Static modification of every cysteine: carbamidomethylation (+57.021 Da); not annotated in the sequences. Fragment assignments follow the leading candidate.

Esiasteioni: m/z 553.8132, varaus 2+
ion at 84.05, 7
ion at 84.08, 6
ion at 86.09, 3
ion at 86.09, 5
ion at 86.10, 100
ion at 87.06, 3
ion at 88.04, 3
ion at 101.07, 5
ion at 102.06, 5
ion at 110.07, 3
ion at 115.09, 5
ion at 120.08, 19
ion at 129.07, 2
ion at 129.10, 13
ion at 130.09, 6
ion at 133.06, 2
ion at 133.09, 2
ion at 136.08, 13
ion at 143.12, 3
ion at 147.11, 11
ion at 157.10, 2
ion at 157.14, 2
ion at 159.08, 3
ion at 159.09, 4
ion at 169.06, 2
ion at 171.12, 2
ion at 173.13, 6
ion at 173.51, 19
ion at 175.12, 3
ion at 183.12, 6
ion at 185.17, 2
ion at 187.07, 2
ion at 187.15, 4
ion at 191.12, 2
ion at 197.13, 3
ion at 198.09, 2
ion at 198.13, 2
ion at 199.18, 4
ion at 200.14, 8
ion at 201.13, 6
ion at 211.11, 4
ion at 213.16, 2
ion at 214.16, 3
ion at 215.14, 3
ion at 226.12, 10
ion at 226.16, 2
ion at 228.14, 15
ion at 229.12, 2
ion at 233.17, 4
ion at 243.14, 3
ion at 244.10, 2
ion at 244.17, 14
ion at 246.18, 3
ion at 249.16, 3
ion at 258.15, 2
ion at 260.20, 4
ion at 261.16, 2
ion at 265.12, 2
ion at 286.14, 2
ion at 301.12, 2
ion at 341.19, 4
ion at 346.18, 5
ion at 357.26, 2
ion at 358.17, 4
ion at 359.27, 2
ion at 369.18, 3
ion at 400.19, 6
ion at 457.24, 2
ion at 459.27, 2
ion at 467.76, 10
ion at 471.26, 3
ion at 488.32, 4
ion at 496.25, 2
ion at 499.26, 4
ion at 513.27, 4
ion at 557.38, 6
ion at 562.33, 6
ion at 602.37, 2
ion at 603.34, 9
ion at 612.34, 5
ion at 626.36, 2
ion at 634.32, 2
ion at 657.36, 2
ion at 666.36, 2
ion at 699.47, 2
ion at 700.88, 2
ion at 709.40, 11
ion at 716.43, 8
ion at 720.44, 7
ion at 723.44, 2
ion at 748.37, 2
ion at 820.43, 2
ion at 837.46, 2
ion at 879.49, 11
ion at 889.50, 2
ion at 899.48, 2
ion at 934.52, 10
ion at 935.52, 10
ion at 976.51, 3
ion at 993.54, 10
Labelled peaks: y1 (147.11) | y2 (246.18) | y3 (359.27) | y4 (488.32) | y5 (603.34) | y6 (716.43) | y7 (879.49) | y8 (993.54) | b2 (228.14) | b6 (748.37) | y1-H2O (129.10) | y1-NH3 (130.09) | y8-NH3 (976.51) | b2-NH3 (211.11) | a2 (200.14) | internal-LDE (358.17) | internal-DELV (457.24) | E-H2O immonium (84.05) | K-NH3 immonium (84.08) | L/I immonium (86.10) | N immonium (87.06) | D immonium (88.04) | E immonium (102.06) | Y immonium (136.08)
Candidate sequences:
  INYLDELVK (prob. 0.99)
Modifications: none; Elemental formula: C51H83N11O16; Calculated monoisotopic mass: 1105.6019 Da; Error: +9.0 ppm; Cleavages seen: 8 of 8; From protein: Peroxiredoxin AHP1 (AHP1, P38013); Residues: 71-79; Cleavage: one end was not made by the enzyme; Residues the ladder does not order: none

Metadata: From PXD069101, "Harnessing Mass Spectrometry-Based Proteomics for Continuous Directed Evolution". Sample from Saccharomyces cerevisiae. Recorded for this sample: method: nano C18 LC, Orbitrap Fusion DDA, label-free. Proteolysis was carried out with trypsin. Fragmentation: HCD.